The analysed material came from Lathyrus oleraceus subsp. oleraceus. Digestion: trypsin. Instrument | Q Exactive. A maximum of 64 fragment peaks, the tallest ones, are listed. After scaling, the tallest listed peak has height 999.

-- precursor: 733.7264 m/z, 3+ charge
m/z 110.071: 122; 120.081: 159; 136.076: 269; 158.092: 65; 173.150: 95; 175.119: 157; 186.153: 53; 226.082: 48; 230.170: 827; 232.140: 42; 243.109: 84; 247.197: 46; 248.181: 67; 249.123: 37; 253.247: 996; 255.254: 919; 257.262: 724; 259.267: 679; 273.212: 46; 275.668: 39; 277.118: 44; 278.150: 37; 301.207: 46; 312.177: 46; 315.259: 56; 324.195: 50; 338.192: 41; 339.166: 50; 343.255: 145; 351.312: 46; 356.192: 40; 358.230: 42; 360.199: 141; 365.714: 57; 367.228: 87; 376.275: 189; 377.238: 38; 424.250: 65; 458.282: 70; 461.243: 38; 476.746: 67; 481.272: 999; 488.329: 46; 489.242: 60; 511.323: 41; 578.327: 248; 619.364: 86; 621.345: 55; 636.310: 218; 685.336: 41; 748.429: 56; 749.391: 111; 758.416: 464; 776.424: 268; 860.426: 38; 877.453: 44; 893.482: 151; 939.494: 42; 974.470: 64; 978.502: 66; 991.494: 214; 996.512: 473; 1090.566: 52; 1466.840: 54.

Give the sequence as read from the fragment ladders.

Converting the precursor at m/z 733.7264 (3+) to neutral mass gives 2198.157 Da.

Series: y; read from: C-terminus; start: water plus a proton (19.018):
y1 175.119: +156.101 = R
y2 232.140: +57.021 = G
y3 360.199: +128.059 = Q
y4 489.242: +129.043 = E
y5 636.310: +147.068 = F
y6 749.391: +113.081 = L/I
y7 877.453: +128.062 = Q
y8 991.494: +114.041 = N
y9 1090.566: +99.072 = V
What remains between the final y ion and the whole peptide (MH+)? 1108.60 = an unresolved gap

Series: b; read from: N-terminus; start: a proton (1.007):
b1 367.228: +366.221 = H with the terminal +229.16
b2 424.250: +57.022 = G
b3 481.272: +57.022 = G
b4 578.327: +97.055 = P
b6 776.424: +198.097 = a gap (could be P + T, in either order)
b7 939.494: +163.070 = Y
b8 996.512: +57.018 = G

Between the cleavages of b 996.512 and y 1090.566, by the precursor mass: 113.09 = L/I

Together the steps give (tmt)-HGGP{198.097}YGLVNQLFEQGR, with each open stretch written as its mass. L = Leu or Ile.

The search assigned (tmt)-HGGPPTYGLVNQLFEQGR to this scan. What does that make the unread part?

PT accounts for the 198.097 gap (calc. 198.100).
The peptide's calculated mass is 2198.144 Da.

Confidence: confident, 99%
Peak labels:
481.272	b3
230.170	whole tag
996.512	b8
758.416	b6-18
136.076	Y immonium
776.424	b6
578.327	b4
636.310	y5
991.494	y8
120.081	F immonium
175.119	y1
360.199	y3
110.071	H immonium
749.391	y6
367.228	b1
243.109	internal-NQ
978.502	b8-18
158.092	y1-17
424.250	b2
974.470	y8-17
489.242	y4
748.429	a6
1090.566	y9
277.118	internal-FE
877.453	y7
939.494	b7
232.140	y2
338.192	b5^2
356.192	internal-NQL
461.243	b7-18^2
860.426	y7-17
249.123	internal-FE-28